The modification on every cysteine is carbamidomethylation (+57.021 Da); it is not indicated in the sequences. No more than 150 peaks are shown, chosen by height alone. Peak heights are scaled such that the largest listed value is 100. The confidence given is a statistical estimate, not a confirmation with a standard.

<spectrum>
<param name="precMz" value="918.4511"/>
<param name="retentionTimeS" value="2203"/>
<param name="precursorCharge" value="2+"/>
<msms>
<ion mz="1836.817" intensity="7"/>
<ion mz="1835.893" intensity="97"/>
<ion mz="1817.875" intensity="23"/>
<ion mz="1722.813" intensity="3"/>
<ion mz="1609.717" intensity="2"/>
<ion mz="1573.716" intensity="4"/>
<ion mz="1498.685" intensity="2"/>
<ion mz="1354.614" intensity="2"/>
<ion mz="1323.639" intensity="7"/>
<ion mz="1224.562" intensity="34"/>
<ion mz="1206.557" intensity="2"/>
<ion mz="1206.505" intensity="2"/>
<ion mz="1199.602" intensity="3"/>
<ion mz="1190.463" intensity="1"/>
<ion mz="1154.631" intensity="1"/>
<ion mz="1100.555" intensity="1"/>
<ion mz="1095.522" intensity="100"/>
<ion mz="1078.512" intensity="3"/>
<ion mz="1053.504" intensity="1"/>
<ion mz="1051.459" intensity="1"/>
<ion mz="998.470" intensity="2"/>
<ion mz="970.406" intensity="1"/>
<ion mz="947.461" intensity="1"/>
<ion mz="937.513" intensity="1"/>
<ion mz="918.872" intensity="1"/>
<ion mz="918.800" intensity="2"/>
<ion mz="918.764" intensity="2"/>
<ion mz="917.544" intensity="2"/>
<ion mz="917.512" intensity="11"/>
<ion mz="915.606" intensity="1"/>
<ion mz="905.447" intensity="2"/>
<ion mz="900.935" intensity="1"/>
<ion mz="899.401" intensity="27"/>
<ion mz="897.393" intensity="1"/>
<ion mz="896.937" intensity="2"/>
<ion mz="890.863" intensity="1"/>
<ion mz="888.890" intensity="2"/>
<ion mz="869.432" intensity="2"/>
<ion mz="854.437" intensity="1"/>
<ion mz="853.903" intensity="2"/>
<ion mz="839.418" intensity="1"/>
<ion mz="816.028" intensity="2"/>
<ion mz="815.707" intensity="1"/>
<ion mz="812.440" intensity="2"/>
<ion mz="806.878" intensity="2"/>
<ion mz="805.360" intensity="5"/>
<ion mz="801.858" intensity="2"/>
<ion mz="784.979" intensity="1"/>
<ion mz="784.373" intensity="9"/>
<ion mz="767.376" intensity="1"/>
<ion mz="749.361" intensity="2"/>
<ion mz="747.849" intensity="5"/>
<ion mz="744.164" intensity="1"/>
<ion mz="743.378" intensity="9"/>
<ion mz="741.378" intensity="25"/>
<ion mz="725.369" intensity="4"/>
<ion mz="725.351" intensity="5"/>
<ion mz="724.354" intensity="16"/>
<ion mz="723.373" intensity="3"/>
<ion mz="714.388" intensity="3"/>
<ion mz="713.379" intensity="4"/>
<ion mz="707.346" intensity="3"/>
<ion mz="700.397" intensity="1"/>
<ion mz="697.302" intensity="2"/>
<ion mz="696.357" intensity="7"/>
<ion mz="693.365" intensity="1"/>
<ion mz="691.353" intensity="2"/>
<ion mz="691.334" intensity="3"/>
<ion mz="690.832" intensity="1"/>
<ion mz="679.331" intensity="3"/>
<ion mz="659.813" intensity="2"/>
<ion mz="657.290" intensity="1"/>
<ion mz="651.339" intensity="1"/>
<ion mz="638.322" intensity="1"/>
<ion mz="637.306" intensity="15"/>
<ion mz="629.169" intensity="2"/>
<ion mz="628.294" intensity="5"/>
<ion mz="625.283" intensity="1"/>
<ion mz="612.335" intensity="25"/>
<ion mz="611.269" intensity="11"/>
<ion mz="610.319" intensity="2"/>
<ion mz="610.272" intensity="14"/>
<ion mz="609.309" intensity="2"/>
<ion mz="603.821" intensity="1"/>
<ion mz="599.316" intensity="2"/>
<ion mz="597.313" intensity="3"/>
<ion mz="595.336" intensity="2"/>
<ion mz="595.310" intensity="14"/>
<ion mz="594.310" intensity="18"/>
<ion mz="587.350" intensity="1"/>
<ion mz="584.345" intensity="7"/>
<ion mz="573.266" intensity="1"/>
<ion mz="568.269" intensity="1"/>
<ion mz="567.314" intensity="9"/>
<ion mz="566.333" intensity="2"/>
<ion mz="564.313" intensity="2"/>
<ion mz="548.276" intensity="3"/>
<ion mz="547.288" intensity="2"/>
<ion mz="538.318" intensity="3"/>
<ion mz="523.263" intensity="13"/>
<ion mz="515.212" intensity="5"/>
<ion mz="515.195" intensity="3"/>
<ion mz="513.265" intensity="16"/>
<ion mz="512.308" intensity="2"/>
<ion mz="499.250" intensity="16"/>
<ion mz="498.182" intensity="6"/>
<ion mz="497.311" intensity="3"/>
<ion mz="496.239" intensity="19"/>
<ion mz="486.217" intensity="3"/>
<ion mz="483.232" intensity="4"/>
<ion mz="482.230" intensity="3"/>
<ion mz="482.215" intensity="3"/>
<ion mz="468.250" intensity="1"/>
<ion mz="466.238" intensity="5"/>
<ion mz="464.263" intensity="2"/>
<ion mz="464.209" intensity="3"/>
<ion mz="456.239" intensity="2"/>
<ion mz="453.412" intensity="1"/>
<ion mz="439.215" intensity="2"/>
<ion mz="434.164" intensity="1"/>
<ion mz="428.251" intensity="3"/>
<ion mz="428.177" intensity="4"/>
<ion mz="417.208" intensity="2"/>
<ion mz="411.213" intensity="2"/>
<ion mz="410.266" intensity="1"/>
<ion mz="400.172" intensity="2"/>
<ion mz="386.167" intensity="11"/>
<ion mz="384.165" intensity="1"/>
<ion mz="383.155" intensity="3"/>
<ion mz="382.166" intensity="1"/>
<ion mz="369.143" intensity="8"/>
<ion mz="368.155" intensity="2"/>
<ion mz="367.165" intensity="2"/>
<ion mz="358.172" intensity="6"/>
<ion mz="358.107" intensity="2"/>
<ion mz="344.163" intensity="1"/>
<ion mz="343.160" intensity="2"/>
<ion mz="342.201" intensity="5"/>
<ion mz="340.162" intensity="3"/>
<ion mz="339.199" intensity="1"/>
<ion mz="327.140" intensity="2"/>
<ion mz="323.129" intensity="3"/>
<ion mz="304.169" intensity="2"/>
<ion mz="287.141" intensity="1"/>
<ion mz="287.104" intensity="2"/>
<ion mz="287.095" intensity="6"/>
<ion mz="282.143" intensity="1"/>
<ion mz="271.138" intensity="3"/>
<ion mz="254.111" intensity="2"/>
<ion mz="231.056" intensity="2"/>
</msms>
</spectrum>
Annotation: internal NGV 271.14, b3 342.20, internal IDN 343.16, internal DNGV 386.17, a4 428.25, internal DFNG 434.16, b4-NH3 439.22, b4 456.24, y4 466.24, b5-NH3 496.24, b5 513.27, y5 523.26, internal PVDFN 573.27, a6 584.35, b6 612.34, y6 637.31, y13^2 690.83, a7 713.38, a7 iso1 714.39, b7-H2O 723.37, b7-NH3 724.35, b7-NH3 iso1 725.35, b7 741.38, y14^2 747.85, y7 784.37, y15^2 805.36, y8 899.40, b9 937.51, y9 998.47, y10-NH3 1078.51, y10 1095.52, b11 1199.60, y11-H2O 1206.56, y11 1224.56, y12 1323.64, b15-NH3 1573.72, y15 1609.72, y16 1722.81, parent 1835.89
Proposed sequence: LIDNGVEPVDFNGYGAR
Estimated probability: 99%
PTMs: none
Calculated monoisotopic mass: 1834.8850 Da
Precursor mass error: +1.5 ppm
Matched intensity: 58%
Protein match: Aconitate hydratase (acnA, A0A0H3CE29)
Species: Caulobacter vibrioides
Peptide ends: one end was not made by the enzyme

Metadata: The sample originates from Caulobacter vibrioides NA1000. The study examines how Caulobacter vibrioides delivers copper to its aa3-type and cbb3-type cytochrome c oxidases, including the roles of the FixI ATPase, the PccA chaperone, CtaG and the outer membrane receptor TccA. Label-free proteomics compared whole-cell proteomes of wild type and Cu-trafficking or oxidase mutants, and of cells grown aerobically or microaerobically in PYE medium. Experimental condition: strain: NA1000; material: whole cells. Digest: trypsin. Measured on timsTOF Pro.